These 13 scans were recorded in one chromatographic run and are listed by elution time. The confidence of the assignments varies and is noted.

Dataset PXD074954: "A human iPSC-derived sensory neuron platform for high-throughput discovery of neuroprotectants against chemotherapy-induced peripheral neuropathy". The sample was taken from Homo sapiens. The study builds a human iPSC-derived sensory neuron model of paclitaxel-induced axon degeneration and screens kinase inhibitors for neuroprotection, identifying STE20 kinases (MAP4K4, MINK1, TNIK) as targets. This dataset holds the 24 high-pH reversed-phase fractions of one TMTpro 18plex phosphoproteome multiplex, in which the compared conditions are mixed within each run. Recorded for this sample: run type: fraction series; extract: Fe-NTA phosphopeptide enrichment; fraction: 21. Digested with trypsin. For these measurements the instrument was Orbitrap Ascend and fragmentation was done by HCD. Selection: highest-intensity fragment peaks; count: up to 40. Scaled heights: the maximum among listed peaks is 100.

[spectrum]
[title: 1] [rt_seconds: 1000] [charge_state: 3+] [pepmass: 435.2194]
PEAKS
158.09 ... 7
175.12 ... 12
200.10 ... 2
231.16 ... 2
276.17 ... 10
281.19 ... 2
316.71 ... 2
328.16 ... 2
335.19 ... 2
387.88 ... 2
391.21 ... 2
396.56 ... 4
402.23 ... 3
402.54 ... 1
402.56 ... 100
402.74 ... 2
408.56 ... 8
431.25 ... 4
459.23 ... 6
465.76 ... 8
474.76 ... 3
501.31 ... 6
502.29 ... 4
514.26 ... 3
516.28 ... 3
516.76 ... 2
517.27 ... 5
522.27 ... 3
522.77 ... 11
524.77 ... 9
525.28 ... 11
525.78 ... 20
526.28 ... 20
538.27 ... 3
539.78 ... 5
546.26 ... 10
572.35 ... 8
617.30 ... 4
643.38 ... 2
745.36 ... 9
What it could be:
#1 (+304.21)-RGAASGGS(+79.97)TR (90%)
#2 (+304.21)-RGAASGGST(+79.97)R (10%)
The site of the modification is ambiguous.
Error: -0.2 ppm
Residues whose order the peaks leave open: G2-G6
Identified fragments (best match): 175.12 y(1), 276.17 y(2), 231.16 b(1) 2+, 402.74 b(6) 2+, 431.25 b(7) 2+, 158.09 y(1)-NH3, 459.23 y(5)-H3PO4, 546.26 y(6)-H3PO4, 617.30 y(7)-H3PO4, 745.36 y(9)-H3PO4, 501.31 b(2)-NH3, 572.35 b(3)-NH3, 643.38 b(4)-NH3, 465.76 b(8)-H3PO4 2+, 516.28 b(9)-H3PO4 2+, 402.56 p-H3PO4 3+, 200.10 int(GAA)

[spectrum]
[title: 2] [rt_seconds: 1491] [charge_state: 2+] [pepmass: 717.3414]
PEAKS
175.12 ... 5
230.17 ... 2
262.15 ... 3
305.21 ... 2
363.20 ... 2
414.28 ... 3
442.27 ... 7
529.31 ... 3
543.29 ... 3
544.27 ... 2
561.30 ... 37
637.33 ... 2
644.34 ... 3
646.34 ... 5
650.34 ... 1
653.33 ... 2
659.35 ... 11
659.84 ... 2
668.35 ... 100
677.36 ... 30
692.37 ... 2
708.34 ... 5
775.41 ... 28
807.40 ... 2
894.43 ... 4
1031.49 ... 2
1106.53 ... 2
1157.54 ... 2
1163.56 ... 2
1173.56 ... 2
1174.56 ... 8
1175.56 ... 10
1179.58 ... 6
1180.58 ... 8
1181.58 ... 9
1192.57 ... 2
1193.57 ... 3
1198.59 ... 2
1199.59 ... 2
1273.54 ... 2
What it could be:
#1 (+304.21)-HSYT(+79.97)PTTSR (99%)
Error: +0.7 ppm
Residues whose order the peaks leave open: P5-T6
Identified fragments: 175.12 y(1), 262.15 y(2), 363.20 y(3), 561.30 y(5), 442.27 b(1), 529.31 b(2), 692.37 b(3), 543.29 y(5)-H2O, 544.27 y(5)-NH3, 644.34 y(6)-H3PO4, 807.40 y(7)-H3PO4, 894.43 y(8)-H3PO4, 775.41 b(4)-H3PO4, 414.28 a(1), 668.35 p-H3PO4 2+, 708.34 p-H2O 2+, 305.21 tag ion

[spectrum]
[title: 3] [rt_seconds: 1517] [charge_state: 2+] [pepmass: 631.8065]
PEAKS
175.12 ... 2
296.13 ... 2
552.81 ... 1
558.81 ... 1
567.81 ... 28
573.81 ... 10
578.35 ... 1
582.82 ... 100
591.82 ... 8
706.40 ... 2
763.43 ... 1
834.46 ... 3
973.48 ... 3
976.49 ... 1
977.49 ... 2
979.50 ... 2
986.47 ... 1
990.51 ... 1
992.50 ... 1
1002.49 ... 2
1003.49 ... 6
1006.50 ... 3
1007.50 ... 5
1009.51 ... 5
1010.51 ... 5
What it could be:
#1 (+304.21)-SSVQGASS(+79.97)R (55%)
#2 (+304.21)-SSVQGAS(+79.97)SR (45%)
The site of the modification is ambiguous.
Identified fragments (best match): 175.12 y(1), 578.35 b(3), 706.40 b(4), 763.43 b(5), 834.46 b(6), 990.51 b(8)-H3PO4, 582.82 p-H3PO4 2+

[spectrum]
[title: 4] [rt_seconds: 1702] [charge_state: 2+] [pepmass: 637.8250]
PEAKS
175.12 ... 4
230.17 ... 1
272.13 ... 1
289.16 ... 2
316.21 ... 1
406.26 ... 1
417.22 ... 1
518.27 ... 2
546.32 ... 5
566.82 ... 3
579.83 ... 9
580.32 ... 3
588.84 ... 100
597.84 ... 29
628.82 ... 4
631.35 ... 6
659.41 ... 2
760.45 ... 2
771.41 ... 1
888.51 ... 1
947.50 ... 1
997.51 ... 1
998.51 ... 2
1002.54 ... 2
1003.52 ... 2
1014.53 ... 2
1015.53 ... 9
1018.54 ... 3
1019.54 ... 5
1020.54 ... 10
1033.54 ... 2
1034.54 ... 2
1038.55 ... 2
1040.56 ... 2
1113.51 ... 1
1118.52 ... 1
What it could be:
#1 (+304.21)-TGT(+79.97)LTQNR (98%)
Error: +0.2 ppm
Residues whose order the peaks leave open: G2-T3
Identified fragments: 175.12 y(1), 289.16 y(2), 417.22 y(3), 518.27 y(4), 631.35 y(5), 406.26 b(1), 272.13 y(2)-NH3, 771.41 y(7)-H3PO4, 546.32 b(3)-H3PO4, 659.41 b(4)-H3PO4, 760.45 b(5)-H3PO4, 888.51 b(6)-H3PO4, 588.84 p-H3PO4 2+, 628.82 p-H2O 2+

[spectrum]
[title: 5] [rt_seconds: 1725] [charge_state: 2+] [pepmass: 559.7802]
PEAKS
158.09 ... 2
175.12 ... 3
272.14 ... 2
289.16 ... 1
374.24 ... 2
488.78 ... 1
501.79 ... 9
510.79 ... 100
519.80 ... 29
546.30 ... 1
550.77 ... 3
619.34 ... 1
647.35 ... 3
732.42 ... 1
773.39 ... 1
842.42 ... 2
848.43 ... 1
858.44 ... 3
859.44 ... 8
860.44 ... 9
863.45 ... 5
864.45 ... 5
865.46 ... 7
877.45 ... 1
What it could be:
#1 (+304.21)-S(+79.97)TGSLGGR (98%)
Error: +0.5 ppm
Residues whose order the peaks leave open: G3-L5
Identified fragments: 175.12 y(1), 289.16 y(3), 546.30 y(6), 647.35 y(7), 158.09 y(1)-NH3, 272.14 y(3)-NH3, 619.34 b(4)-H3PO4, 732.42 b(5)-H3PO4, 510.79 p-H3PO4 2+, 550.77 p-H2O 2+

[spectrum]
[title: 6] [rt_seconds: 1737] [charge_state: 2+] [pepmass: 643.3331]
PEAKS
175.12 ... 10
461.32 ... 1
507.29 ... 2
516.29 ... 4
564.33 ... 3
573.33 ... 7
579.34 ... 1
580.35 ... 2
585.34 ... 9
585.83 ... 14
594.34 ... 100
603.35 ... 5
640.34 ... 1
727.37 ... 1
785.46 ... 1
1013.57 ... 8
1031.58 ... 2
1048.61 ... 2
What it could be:
#1 (+304.21)-RS(+79.97)PASIDR (60%)
#2 (+304.21)-RSPAS(+79.97)IDR (30%)
The site of the modification is ambiguous.
Identified fragments (best match): 175.12 y(1), 461.32 b(1), 640.34 y(6)-H2O, 727.37 y(7)-H3PO4, 785.46 b(5)-H3PO4, 1013.57 b(7)-H3PO4, 507.29 b(7)-H3PO4 2+, 594.34 p-H3PO4 2+

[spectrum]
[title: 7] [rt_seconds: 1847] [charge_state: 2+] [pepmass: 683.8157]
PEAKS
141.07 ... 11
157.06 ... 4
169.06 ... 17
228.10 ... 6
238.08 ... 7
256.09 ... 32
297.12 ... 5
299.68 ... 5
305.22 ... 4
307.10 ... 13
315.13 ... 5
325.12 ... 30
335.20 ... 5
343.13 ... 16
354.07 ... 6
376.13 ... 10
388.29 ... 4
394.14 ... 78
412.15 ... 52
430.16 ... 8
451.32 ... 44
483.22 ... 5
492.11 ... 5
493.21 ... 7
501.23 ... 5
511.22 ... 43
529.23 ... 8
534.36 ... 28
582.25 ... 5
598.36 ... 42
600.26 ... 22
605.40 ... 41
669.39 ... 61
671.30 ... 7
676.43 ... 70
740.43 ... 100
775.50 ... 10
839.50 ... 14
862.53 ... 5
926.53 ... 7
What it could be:
#1 (+42.01)-S(+79.97)GSSSVAAM(+15.99)K(+304.21) (65%)
#2 (+42.01)-SGS(+79.97)SSVAAM(+15.99)K(+304.21) (30%)
The site of the modification is ambiguous.
Identified fragments (best match): 451.32 y(1), 598.36 y(2), 669.39 y(3), 740.43 y(4), 839.50 y(5), 926.53 y(6), 354.07 b(3), 534.36 y(2)-CH4SO, 605.40 y(3)-CH4SO, 676.43 y(4)-CH4SO, 775.50 y(5)-CH4SO, 862.53 y(6)-CH4SO, 169.06 b(2)-H3PO4, 256.09 b(3)-H3PO4, 343.13 b(4)-H3PO4, 430.16 b(5)-H3PO4, 529.23 b(6)-H3PO4, 600.26 b(7)-H3PO4, 671.30 b(8)-H3PO4, 305.22 tag ion

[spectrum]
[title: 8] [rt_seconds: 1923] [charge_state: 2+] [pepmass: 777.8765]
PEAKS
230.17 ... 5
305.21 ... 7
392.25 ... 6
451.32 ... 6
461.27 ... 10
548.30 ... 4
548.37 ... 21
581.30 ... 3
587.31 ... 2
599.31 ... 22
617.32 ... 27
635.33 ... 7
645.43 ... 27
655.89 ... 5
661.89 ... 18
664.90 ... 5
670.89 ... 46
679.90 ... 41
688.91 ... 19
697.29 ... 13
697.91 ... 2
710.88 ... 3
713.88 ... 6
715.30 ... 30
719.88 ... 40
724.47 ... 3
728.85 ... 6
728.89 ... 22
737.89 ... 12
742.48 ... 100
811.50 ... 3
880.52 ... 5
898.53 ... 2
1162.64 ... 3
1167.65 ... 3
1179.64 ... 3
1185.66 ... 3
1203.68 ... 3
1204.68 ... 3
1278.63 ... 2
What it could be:
#1 (+304.21)-SS(+79.97)SS(+79.97)PPPK(+304.21) (90%)
#2 (+304.21)-SSS(+79.97)S(+79.97)PPPK(+304.21) (5%)
The site of the modification is ambiguous.
Error: -0.3 ppm
Residues whose order the peaks leave open: S2-S4
Identified fragments (best match): 451.32 y(1), 548.37 y(2), 645.43 y(3), 742.48 y(4), 392.25 b(1), 724.47 y(4)-H2O, 811.50 y(5)-H3PO4, 898.53 y(6)-H3PO4, 461.27 b(2)-H3PO4, 548.30 b(3)-H3PO4, 715.30 b(4)-H3PO4, 728.89 p-H3PO4 2+, 305.21 tag ion

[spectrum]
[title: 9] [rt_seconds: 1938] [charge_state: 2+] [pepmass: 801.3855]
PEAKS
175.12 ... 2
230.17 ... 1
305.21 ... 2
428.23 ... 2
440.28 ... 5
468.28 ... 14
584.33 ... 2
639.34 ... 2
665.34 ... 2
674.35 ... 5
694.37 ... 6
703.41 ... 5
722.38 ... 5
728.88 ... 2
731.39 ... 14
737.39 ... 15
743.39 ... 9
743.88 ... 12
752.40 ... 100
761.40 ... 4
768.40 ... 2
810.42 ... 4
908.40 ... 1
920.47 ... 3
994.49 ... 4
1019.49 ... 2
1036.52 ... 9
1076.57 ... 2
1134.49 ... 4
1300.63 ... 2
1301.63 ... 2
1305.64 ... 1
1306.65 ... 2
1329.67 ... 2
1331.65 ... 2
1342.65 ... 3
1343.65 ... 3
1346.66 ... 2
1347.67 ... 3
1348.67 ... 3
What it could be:
#1 (+304.21)-YPEPERPSS(+79.97)R (55%)
#2 (+304.21)-YPEPERPS(+79.97)SR (45%)
The site of the modification is ambiguous.
Identified fragments (best match): 175.12 y(1), 908.40 y(7), 1134.49 y(9), 468.28 b(1), 694.37 b(3), 920.47 b(5), 1076.57 b(6), 428.23 y(4)-H3PO4, 584.33 y(5)-H3PO4, 810.42 y(7)-H3PO4, 1036.52 y(9)-H3PO4, 1329.67 b(9)-H3PO4, 665.34 b(9)-H3PO4 2+, 440.28 a(1), 752.40 p-H3PO4 2+, 305.21 tag ion

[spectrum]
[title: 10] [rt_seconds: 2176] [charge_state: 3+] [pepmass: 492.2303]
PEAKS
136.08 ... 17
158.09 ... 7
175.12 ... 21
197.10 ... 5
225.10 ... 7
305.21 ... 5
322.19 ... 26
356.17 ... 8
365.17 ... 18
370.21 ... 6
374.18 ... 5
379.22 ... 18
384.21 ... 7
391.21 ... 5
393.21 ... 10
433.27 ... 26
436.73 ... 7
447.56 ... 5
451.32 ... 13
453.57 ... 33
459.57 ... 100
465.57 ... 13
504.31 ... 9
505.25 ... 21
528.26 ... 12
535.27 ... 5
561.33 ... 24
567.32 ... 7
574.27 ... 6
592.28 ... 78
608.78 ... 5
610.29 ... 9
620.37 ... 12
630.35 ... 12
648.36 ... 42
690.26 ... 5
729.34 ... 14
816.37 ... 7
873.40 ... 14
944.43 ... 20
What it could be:
#1 (+304.21)-QAGSHSNS(+79.97)FR (99%)
Error: +0.3 ppm
Residues whose order the peaks leave open: N7-S8
Identified fragments: 175.12 y(1), 322.19 y(2), 690.26 y(5), 433.27 b(1), 504.31 b(2), 561.33 b(3), 648.36 b(4), 393.21 b(5) 2+, 436.73 b(6) 2+, 158.09 y(1)-NH3, 391.21 y(3)-H3PO4, 505.25 y(4)-H3PO4, 592.28 y(5)-H3PO4, 729.34 y(6)-H3PO4, 365.17 y(6)-H3PO4 2+, 816.37 y(7)-H3PO4, 873.40 y(8)-H3PO4, 944.43 y(9)-H3PO4, 630.35 b(4)-H2O, 384.21 b(5)-H2O 2+, 528.26 b(8)-H3PO4 2+, 620.37 a(4), 459.57 p-H3PO4 3+, 197.10 int(SH-CO), 225.10 int(SH), 305.21 tag ion

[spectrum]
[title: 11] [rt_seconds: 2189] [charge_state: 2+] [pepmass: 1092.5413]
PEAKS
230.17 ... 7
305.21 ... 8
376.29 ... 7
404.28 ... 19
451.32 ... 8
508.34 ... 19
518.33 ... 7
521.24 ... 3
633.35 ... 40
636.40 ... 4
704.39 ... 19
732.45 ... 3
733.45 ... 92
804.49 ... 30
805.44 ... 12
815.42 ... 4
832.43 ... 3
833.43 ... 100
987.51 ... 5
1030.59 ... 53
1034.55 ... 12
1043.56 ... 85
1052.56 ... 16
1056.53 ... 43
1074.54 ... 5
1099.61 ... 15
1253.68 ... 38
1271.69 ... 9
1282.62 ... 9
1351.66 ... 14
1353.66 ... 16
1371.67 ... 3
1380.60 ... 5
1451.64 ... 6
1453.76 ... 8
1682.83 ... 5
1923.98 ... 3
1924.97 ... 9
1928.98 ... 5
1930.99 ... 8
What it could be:
#1 (+304.21)-VNDAEPGS(+79.97)PEAPQGK(+304.21) (99%)
Error: -3.5 ppm
Residues whose order the peaks leave open: P6-G7, P9-E10
Identified fragments: 451.32 y(1), 508.34 y(2), 636.40 y(3), 733.45 y(4), 804.49 y(5), 1030.59 y(7), 1351.66 y(10), 404.28 b(1), 518.33 b(2), 633.35 b(3), 704.39 b(4), 833.43 b(5), 987.51 b(7), 1380.60 b(10), 1451.64 b(11), 1099.61 y(8)-H3PO4, 1253.68 y(10)-H3PO4, 1453.76 y(12)-H3PO4, 1682.83 y(14)-H3PO4, 815.42 b(5)-H2O, 1056.53 b(8)-H3PO4, 1282.62 b(10)-H3PO4, 1353.66 b(11)-H3PO4, 376.29 a(1), 805.44 a(5), 1043.56 p-H3PO4 2+, 305.21 tag ion

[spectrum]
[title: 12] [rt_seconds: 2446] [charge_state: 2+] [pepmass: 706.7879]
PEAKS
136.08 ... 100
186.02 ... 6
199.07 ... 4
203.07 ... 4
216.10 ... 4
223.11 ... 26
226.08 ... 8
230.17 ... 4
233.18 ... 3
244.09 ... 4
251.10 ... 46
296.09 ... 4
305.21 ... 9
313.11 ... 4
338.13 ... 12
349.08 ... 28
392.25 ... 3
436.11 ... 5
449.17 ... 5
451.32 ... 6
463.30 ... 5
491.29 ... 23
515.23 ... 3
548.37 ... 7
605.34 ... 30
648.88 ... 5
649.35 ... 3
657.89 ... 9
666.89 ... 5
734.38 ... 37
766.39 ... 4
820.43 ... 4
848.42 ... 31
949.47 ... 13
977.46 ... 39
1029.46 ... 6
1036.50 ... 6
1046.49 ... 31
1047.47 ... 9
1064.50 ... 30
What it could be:
#1 (+304.21)-WNENESYS(+79.97) (99%)
Error: -0.4 ppm
Residues whose order the peaks leave open: none
Identified fragments: 186.02 y(1), 349.08 y(2), 436.11 y(3), 491.29 b(1), 605.34 b(2), 734.38 b(3), 848.42 b(4), 977.46 b(5), 1064.50 b(6), 251.10 y(2)-H3PO4, 338.13 y(3)-H3PO4, 1046.49 b(6)-H2O, 1047.47 b(6)-NH3, 463.30 a(1), 820.43 a(4), 949.47 a(5), 1036.50 a(6), 216.10 int(NE-CO), 226.08 int(NE-H2O), 244.09 int(NE), 136.08 imm Y, 305.21 tag ion

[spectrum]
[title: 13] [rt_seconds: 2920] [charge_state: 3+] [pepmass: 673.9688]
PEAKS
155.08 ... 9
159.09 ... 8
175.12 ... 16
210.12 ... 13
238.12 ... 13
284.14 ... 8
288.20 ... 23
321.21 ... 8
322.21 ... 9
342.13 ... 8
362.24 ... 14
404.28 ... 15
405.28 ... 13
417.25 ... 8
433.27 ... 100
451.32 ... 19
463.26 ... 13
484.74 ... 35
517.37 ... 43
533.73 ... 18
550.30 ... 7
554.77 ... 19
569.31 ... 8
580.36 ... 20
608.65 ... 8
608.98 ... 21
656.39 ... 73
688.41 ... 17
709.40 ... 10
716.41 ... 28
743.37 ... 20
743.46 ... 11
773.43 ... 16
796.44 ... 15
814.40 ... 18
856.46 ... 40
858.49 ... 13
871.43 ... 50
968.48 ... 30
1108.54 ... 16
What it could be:
#1 (+304.21)-GAPWGT(+79.97)PGAS(+79.97)QEELR (99%)
Error: +1.0 ppm
Residues whose order the peaks leave open: P3-W4, P7-E12
Identified fragments: 175.12 y(1), 288.20 y(2), 417.25 y(3), 533.73 y(9) 2+, 362.24 b(1), 433.27 b(2), 716.41 b(4), 773.43 b(5), 743.37 y(6)-H3PO4, 814.40 y(7)-H3PO4, 871.43 y(8)-H3PO4, 968.48 y(9)-H3PO4, 484.74 y(9)-H3PO4 2+, 856.46 b(6)-H3PO4, 405.28 a(2), 688.41 a(4), 155.08 int(PG), 284.14 int(PW), 159.09 imm W